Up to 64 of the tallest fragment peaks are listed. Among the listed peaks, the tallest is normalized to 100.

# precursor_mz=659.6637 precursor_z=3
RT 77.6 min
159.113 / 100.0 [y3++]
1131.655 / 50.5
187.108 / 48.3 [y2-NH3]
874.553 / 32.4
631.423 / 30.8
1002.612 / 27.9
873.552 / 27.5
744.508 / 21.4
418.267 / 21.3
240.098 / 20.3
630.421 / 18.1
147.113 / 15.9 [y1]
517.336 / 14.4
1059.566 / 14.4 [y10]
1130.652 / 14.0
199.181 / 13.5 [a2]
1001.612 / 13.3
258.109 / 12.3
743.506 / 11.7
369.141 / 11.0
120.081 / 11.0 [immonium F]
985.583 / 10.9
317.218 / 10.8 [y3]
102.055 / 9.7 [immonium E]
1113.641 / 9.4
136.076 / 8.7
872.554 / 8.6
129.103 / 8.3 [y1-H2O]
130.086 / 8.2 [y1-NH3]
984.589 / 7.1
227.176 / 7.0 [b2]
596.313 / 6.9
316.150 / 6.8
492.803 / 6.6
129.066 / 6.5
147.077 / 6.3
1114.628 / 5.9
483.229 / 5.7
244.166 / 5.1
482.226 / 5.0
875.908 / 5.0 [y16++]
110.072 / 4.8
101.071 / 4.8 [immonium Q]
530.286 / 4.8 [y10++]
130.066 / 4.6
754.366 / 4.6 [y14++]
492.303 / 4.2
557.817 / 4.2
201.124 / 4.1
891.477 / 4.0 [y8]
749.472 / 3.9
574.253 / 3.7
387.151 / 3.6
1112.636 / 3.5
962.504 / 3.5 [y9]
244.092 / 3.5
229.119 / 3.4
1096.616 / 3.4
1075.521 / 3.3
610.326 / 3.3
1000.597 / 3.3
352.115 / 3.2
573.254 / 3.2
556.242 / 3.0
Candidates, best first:
- ILDQGEDFPASEMARIGK (confidence 90%)
Modifications: none
Precursor error: +1.0 ppm
Backbone bonds with an ion: 7 of 17
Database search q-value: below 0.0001
From protein: Endoplasmic reticulum resident protein 29 (Erp29, P57759)
Position in protein: 211-228
Measured neutral mass: 1975.969 Da

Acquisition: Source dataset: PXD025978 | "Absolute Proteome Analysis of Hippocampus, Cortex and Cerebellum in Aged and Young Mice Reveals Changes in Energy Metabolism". The sample analysed here came from Mus musculus. The sample: strain: C57BL/10J; extract: SDS lysate, MED FASP LysC and trypsin digest. Protease: trypsin. Precursors were fragmented using HCD; instrument: Q Exactive HF.